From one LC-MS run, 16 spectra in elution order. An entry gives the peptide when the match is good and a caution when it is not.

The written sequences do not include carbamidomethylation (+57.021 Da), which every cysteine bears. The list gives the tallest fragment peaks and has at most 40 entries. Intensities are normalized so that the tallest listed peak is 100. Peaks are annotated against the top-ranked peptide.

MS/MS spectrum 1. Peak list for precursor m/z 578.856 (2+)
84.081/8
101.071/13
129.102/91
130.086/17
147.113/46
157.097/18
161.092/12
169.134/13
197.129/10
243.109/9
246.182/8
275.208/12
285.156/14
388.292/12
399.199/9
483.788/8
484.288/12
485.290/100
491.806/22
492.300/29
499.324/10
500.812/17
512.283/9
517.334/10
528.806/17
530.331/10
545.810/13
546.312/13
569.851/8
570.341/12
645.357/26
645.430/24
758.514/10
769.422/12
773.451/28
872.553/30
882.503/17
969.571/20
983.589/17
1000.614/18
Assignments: y1 +K at 147.11, y2 +K at 275.21, y3 +L at 388.29, y4 +E at 517.33, y5 +K at 645.43, y6 +I at 758.51, y7 +N at 872.55, y8 +Q at 1000.61, y8++ at 500.81, b2 +GV at 157.10, b3 +Q at 285.16, b4 +N at 399.20, b5 +I at 512.28, b7 +KE at 769.42, b8 +L at 882.50, y1-NH3 at 130.09, y4-H2O at 499.32, y8-NH3 at 983.59, y8-H2O++ at 491.81, y8-NH3++ at 492.30, a2 at 129.10, a5 at 484.29, precursor-H2O++ at 569.85, precursor-NH3++ at 570.34, internal QN at 243.11, imm(K-NH3) at 84.08, imm(Q) at 101.07
Match: GVQNIKELKK, 0.99
Modifications: none; Theoretical neutral mass: 1155.6976 Da; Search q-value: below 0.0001; Order not shown by the fragments: G1-V2
Probable second peptide in the scan: TSPVKDGQVVK [z=2] - y2 at 246.18, y5 at 530.33, y6 at 645.36, y7 at 773.45, y9 at 969.57

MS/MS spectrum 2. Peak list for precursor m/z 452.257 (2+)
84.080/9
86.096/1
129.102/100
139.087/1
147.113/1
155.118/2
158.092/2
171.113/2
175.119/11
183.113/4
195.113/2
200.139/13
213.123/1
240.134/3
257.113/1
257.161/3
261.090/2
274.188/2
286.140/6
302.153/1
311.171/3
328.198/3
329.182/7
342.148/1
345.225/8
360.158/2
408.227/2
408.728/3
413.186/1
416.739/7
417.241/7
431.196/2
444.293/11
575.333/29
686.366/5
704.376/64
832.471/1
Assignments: y1 +R at 175.12, y2 +V at 274.19, y3 +A at 345.23, y4 +V at 444.29, y5 +M at 575.33, y6 +E at 704.38, y7 +K at 832.47, y7++ at 416.74, b2 +AK at 200.14, b3 +E at 329.18, y1-NH3 at 158.09, y2-NH3 at 257.16, y3-NH3 at 328.20, y6-H2O at 686.37, y7-NH3++ at 408.23, b2-NH3 at 183.11, b3-H2O at 311.17, internal VA at 171.11, internal EM at 261.09, internal MVA at 302.15, internal EMV-H2O at 342.15, internal EMV at 360.16, internal EMVA at 431.20, imm(K-NH3) at 84.08, y7++ 13C at 417.24
Match: AKEMVAVR, 0.99
Modifications: none; Theoretical neutral mass: 902.5008 Da; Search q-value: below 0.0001; Order not shown by the fragments: none

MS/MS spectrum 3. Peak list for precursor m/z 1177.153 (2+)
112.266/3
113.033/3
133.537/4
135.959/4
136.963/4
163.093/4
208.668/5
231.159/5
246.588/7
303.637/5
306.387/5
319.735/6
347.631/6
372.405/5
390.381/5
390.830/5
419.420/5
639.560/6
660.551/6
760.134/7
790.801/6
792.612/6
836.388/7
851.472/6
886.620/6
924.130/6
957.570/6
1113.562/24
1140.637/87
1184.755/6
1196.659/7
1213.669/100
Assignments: y10 at 1213.67, b10 at 1140.64, y10-NH3 at 1196.66
Match: (pyro)-QLIKTIEPSFTALQNNQIRR, 0.60 or none of these, 0.40

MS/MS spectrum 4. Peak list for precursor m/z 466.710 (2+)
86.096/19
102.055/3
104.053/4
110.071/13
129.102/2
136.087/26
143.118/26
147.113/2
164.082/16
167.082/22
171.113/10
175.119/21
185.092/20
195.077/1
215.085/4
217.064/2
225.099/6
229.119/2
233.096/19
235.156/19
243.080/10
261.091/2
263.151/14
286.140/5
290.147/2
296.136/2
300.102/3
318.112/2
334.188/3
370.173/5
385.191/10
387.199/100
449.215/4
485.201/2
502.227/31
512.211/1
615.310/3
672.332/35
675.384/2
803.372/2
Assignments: y1 +R at 175.12, y2 +D at 290.15, y3 +P at 387.20, y4 +D at 502.23, y5 +I at 615.31, y6 +G at 672.33, y7 +M at 803.37, b2 +EM at 261.09, b3 +G at 318.11, y3-NH3 at 370.17, y4-NH3 at 485.20, b2-H2O at 243.08, b3-H2O at 300.10, a1 at 102.06, a2 at 233.10, internal GI-CO at 143.12, internal GI at 171.11, internal ID at 229.12, internal GID at 286.14, imm(L/I) at 86.10, imm(M) at 104.05
Match: EMGIDPDR, 0.99
Modifications: none; Theoretical neutral mass: 931.4069 Da; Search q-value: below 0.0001; Order not shown by the fragments: none

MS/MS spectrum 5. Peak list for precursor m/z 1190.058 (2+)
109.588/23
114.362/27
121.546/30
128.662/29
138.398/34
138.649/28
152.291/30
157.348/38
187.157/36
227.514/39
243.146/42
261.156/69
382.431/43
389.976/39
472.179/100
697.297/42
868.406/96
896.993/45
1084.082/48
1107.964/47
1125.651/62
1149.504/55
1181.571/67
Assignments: y2 +NK at 261.16, y7 at 868.41, y10 +GQK at 1181.57, b4 at 472.18, y2-H2O at 243.15
Match: DNQNIQIEQDGQKDDYTLNK, 0.60 or none of these, 0.40

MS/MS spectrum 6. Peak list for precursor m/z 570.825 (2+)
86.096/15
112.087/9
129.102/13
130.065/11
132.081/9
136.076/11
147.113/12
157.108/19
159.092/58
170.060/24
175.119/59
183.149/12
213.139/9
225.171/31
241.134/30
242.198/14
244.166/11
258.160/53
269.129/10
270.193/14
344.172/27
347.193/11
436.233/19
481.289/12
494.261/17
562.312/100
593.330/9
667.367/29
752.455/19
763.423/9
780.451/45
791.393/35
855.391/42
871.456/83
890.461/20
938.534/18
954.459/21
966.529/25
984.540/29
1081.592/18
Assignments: y1 +R at 175.12, y6 at 871.46, y6++ at 436.23, y7 +I at 984.54, b2 +RI at 270.19, b4 +PN at 481.29, b5 +W at 667.37, b6 +I at 780.45, b7 +W at 966.53, y1-H2O at 157.11, y2-NH3 at 344.17, b6-NH3 at 763.42, a2 at 242.20, a6 at 752.46, a7 at 938.53, precursor-NH3++ at 562.31, imm(L/I) at 86.10, imm(R-NH3) at 112.09, imm(W) at 159.09
Match: RIPNWIWR, 0.99
Modifications: none; Theoretical neutral mass: 1139.6352 Da; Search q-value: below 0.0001; Order not shown by the fragments: P3-N4

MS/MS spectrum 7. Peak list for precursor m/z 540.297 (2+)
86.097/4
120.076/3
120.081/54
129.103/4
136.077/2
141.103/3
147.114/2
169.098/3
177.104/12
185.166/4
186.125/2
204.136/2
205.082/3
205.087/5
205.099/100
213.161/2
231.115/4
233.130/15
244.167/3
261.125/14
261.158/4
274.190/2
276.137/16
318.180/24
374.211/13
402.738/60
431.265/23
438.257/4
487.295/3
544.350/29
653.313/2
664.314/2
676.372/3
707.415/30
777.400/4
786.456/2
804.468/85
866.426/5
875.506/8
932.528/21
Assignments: y1 +K at 147.11, y2 +G at 204.14, y3 +G at 261.16, y4 +G at 318.18, y5 +L at 431.27, y6 +L at 544.35, y7 +Y at 707.42, y8 +P at 804.47, y8++ at 402.74, y9 +A at 875.51, y9++ at 438.26, y10 +G at 932.53, b2 +FG at 205.10, b3 +A at 276.14, y1-H2O at 129.10, y2-H2O at 186.13, a2 at 177.10, internal AP-CO at 141.10, internal AP at 169.10, internal PY-CO at 233.13, internal PY at 261.13, internal PYL at 374.21, internal PYLL at 487.30, imm(L/I) at 86.10, imm(F) at 120.08, imm(Y) at 136.08
Match: FGAPYLLGGGK, 0.99
Modifications: none; Theoretical neutral mass: 1078.5811 Da; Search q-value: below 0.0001; Order not shown by the fragments: none

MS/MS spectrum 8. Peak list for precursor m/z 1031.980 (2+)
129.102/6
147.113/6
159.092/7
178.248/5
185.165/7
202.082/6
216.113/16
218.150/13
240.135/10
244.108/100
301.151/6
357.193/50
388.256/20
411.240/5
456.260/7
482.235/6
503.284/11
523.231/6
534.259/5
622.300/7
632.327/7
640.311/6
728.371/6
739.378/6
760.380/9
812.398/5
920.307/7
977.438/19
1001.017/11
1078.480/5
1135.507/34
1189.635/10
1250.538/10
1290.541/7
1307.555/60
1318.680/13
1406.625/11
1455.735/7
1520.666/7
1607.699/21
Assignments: y1 +K at 147.11, y2 +A at 218.15, y4 +GI at 388.26, y5 +D at 503.28, y6 +E at 632.33, y7 +Q at 760.38, y9 +GC at 977.44, y10 +T at 1078.48, y11 +G at 1135.51, y12 +D at 1250.54, y13 +G at 1307.56, y14 +V at 1406.63, y15 +N at 1520.67, y16 +S at 1607.70, b2 +GW at 244.11, b3 +L at 357.19, b4 +V at 456.26, y1-H2O at 129.10, b6-NH3 at 640.31, b7-NH3 at 739.38, a2 at 216.11, internal SN at 202.08, internal VSN at 301.15, imm(W) at 159.09
Match: GWLVSNVGDGTGCQEDGIAK, 0.99
Modifications: only the fixed ones; Theoretical neutral mass: 2061.9426 Da; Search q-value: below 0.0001; Order not shown by the fragments: G1-W2, G12-C13, G17-I18

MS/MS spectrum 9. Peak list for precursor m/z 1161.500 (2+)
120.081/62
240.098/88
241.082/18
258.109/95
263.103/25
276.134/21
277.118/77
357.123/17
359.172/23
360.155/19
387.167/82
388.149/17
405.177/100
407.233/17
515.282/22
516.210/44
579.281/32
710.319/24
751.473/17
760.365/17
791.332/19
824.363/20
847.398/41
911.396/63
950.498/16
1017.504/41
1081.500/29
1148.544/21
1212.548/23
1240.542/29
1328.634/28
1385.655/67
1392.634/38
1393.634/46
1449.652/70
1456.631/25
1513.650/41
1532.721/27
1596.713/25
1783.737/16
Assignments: y3 +M(ox)IK at 407.23, y5 +GD at 579.28, y6 +M at 710.32, y7 +N at 824.36, y8 +S at 911.40, y10 +GL at 1081.50, y11 +M at 1212.55, y13 +PM(ox) at 1456.63, y14 +G at 1513.65, b2 +EQ at 258.11, b3 +F at 405.18, y5-CH4SO at 515.28, y7-CH4SO at 760.37, y8-CH4SO at 847.40, y10-CH4SO at 1017.50, y11-CH4SO at 1148.54, y13-CH4SO at 1392.63, y14-CH4SO at 1449.65, y15-CH4SO at 1596.71, b2-H2O at 240.10, b2-NH3 at 241.08, b3-H2O at 387.17, b3-NH3 at 388.15, b4-H2O at 516.21, b6-H2O at 791.33, internal QF at 276.13, internal FE at 277.12, imm(F) at 120.08, y13-CH4SO 13C at 1393.63
Match: EQFEQFGPM(ox)MGLSNMGDM(ox)IK, 0.90 or EQFEQFGPMM(ox)GLSNMGDM(ox)IK, 0.10
Modifications: oxidation on M9 and oxidation on M18; Theoretical neutral mass: 2320.9836 Da; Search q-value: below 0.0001; Order not shown by the fragments: E1-Q2, E4-F6, P8-M9, G11-L12, G16-D17, M18-K20

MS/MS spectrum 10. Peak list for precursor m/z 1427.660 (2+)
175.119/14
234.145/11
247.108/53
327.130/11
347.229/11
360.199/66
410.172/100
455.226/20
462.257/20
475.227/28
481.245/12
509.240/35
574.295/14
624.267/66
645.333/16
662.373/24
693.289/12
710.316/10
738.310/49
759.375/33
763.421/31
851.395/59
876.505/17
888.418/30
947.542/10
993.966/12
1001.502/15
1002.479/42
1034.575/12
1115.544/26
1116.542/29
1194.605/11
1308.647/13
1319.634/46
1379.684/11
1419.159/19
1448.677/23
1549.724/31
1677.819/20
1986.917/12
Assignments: y2 +SK at 234.15, y3 +L at 347.23, y4 +D at 462.26, y6 +SL at 662.37, y7 +T at 763.42, y8 +L at 876.51, y9 +A at 947.54
Match: FNTTNVTNMNGM(ox)FASCTALTSLDLSK, 0.50 or FNTTNVTNM(ox)NGMFASCTALTSLDLSK, 0.40

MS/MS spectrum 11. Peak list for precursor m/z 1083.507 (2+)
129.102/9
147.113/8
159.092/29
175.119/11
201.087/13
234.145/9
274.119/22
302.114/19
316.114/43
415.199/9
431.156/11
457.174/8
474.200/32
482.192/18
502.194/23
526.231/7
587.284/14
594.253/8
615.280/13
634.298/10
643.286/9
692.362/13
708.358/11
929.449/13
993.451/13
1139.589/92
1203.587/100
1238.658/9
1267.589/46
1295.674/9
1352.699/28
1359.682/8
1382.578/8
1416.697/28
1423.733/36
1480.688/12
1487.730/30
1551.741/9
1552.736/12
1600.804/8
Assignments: y1 +R at 175.12, y10 at 1267.59, y10++ at 634.30, y13 +GGV at 1480.69, y14 +A at 1551.74, b2 +AE at 201.09, b3 +D at 316.11, b4 +W at 502.19, b5 +I at 615.28, y8-CH4SO at 993.45, y10-CH4SO at 1203.59, y12-CH4SO at 1359.68, y13-CH4SO at 1416.70, y14-CH4SO at 1487.73, a4 at 474.20, a5 at 587.28, internal DWI at 415.20, internal EDW at 431.16, imm(W) at 159.09, y14 13C at 1552.74
Match: AEDWIAGGVPITM(ox)M(ox)MNIER, 0.35 or AEDWIAGGVPITM(ox)MM(ox)NIER, 0.30 or AEDWIAGGVPITMM(ox)M(ox)NIER, 0.25

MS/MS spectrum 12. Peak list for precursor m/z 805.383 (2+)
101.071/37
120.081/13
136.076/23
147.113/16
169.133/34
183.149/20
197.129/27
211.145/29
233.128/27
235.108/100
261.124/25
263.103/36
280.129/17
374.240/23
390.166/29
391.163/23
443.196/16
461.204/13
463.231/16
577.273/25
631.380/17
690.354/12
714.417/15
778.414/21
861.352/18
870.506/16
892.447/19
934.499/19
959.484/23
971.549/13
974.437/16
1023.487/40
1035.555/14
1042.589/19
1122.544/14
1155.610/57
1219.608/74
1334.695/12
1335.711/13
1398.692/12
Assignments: y1 +K at 147.11, y8 at 892.45, y9 +M at 1023.49, y10 +V at 1122.54, y11 +P at 1219.61, b2 +DF at 263.10, b3 +Q at 391.16, y9-CH4SO at 959.48, y11-CH4SO at 1155.61, a2 at 235.11, internal PVMD at 443.20, imm(Q) at 101.07, imm(F) at 120.08
Match: DFQPVMDEAM(ox)ALVK, 0.90
Modifications: oxidation on M10; Theoretical neutral mass: 1608.7528 Da; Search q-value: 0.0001; Order not shown by the fragments: D1-F2, D7-V13

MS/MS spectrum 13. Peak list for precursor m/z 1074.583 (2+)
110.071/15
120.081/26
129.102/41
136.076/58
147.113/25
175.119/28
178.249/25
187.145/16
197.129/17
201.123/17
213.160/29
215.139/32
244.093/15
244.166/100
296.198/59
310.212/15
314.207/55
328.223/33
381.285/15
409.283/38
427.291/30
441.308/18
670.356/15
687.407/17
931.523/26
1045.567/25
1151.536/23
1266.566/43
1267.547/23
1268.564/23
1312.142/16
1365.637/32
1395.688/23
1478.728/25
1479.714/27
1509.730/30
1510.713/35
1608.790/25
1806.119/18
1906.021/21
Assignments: y1 +K at 147.11, y2 +P at 244.17, y6 at 687.41, y8 +PF at 931.52, y9 +N at 1045.57, y13 at 1509.73, y14 +V at 1608.79, b2 +VL at 213.16, b3 +T at 314.21, b4 +I at 427.29, y1-H2O at 129.10, b3-H2O at 296.20, b4-H2O at 409.28, internal LT-CO at 187.15, internal LT-H2O at 197.13, internal TV at 201.12, internal LT at 215.14, internal LTI-H2O at 310.21, internal LTI at 328.22, internal LTIL at 441.31, imm(F) at 120.08
Match: VLTILVDFSDNPFTVKDPK, 0.99
Modifications: none; Theoretical neutral mass: 2147.1514 Da; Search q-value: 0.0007; Order not shown by the fragments: V1-L2, D7-D10, P12-F13, T14-D17

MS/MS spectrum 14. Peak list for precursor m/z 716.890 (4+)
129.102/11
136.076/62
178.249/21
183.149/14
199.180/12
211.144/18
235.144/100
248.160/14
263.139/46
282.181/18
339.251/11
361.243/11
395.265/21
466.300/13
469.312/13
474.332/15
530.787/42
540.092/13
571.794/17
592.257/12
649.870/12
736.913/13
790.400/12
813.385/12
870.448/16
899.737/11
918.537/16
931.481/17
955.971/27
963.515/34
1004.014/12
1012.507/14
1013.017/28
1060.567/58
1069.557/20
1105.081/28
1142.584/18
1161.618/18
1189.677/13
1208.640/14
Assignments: y2 +TK at 248.16, y3 +L at 361.24, y4 +I at 474.33, y8 at 963.52, y9 +P at 1060.57, y9++ at 530.79, y17++ at 955.97, y18++ +L at 1012.51, b2 +YV at 263.14, y1-H2O at 129.10, a2 at 235.14, internal PL-CO at 183.15, internal PL at 211.14, internal APL at 282.18, internal APLL at 395.27, imm(Y) at 136.08, y18++ 13C at 1013.02
Match: YVAPLLALLGDGHTHVFPPYNDILTK, 0.90
Modifications: none; Theoretical neutral mass: 2863.5273 Da; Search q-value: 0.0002; Order not shown by the fragments: Y1-V2, A3-L8, G10-F17, P19-D22, T25-K26

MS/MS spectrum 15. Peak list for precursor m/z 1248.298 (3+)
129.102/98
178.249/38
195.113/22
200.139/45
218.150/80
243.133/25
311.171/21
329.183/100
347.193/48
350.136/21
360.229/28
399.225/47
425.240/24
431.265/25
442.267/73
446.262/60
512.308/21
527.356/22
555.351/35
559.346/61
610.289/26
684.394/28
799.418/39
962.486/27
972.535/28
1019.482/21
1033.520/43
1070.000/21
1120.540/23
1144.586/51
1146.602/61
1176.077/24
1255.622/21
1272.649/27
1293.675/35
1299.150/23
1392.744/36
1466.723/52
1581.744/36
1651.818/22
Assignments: y19++ at 1019.48, y20++ +T at 1070.00, y22++ +LV at 1176.08, y24++ +FV at 1299.15, b2 +AK at 200.14, b3 +E at 329.18, b4 +L at 442.27, b5 +L at 555.35, b6 +E at 684.39, b7 +D at 799.42, b8 +Y at 962.49, b9 +A at 1033.52, b10 +L at 1146.60, b11 +F at 1293.68, b12 +V at 1392.74, y1-H2O at 129.10, b3-H2O at 311.17, b4-NH3 at 425.24, a5 at 527.36, internal EL at 243.13, internal DYA at 350.14, internal LFV at 360.23, internal ALFV at 431.27
Match: AKELLEDYALFVLVTENKVDGHQGNESGDPVEVK, 0.90
Modifications: none; Theoretical neutral mass: 3741.8737 Da; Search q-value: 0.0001; Order not shown by the fragments: A1-K2, L13-V14, E16-K34

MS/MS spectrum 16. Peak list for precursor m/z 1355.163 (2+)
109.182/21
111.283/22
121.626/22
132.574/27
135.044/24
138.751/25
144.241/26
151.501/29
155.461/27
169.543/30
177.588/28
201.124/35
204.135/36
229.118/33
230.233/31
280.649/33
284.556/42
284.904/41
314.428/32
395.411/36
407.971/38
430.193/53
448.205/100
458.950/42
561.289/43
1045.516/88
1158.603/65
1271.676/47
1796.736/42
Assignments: y2 +GK at 204.14, y4 +ED at 448.21, y5 +I at 561.29, y9 at 1045.52, y10 +L at 1158.60, y11 +I at 1271.68, b2 +DI at 229.12, y4-H2O at 430.19, a2 at 201.12
Match: DITGDTSFLEMLDILNEQLIEDGK, 0.90
Modifications: none; Theoretical neutral mass: 2708.3102 Da; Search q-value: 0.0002; Order not shown by the fragments: D1-I2, T3-D13, N16-L19, E21-D22, G23-K24

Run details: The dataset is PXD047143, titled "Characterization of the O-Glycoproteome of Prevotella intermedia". Source organism: Prevotella intermedia ATCC 25611 = DSM 20706. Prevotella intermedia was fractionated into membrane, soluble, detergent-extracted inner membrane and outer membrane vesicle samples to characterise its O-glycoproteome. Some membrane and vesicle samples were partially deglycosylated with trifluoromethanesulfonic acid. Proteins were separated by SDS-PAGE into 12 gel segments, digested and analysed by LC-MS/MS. Sample details: strain: ATCC 25611. Digested with trypsin. Recorded on Orbitrap Fusion Lumos.